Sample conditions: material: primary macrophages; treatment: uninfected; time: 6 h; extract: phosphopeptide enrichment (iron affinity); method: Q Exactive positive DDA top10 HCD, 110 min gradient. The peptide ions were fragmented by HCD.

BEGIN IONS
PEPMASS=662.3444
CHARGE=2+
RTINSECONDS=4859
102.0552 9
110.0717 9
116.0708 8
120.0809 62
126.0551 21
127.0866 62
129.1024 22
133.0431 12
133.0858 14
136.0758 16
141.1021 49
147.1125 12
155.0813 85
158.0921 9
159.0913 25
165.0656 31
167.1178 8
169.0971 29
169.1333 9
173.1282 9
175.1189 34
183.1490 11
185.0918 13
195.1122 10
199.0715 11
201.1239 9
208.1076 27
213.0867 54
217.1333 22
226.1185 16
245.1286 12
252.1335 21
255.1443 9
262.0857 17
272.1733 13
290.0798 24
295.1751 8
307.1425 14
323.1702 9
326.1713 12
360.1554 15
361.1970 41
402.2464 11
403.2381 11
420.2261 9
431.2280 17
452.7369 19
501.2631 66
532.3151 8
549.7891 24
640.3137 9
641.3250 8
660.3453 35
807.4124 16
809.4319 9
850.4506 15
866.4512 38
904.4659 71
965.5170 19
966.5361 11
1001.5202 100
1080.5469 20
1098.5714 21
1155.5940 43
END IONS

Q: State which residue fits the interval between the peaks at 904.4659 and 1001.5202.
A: The gap equals 97.0543 and corresponds to proline (P), which has a residue mass of 97.0528.

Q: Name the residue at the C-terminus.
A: Arginine, symbol R.

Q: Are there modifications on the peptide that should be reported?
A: Modifications to report: none.

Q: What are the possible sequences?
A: APGPPPFGLEWR, probability 99%

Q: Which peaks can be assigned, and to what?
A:
* 175.12 = y(1)
* 361.20 = y(2)
* 660.35 = y(5)
* 807.41 = y(6)
* 904.47 = y(7)
* 452.74 = y(7)^2+
* 1001.52 = y(8)
* 501.26 = y(8)^2+
* 1098.57 = y(9)
* 549.79 = y(9)^2+
* 1155.59 = y(10)
* 169.10 = b(2)
* 226.12 = b(3)
* 323.17 = b(4)
* 420.23 = b(5)
* 158.09 = y(1)-17
* 208.11 = b(3)-18
* 141.10 = a(2)
* 295.18 = a(4)
* 127.09 = internal PG-28
* 155.08 = internal PG
* 167.12 = internal PP-28
* 195.11 = internal PP
* 217.13 = internal PF-28
* 245.13 = internal PF
* 252.13 = internal PGP
* 641.33 = internal PPFGLE
* 102.06 = immonium E
* 120.08 = immonium F
* 159.09 = immonium W

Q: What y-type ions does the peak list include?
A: y1, y2, y5, y6, y7, y8, y9 and y10.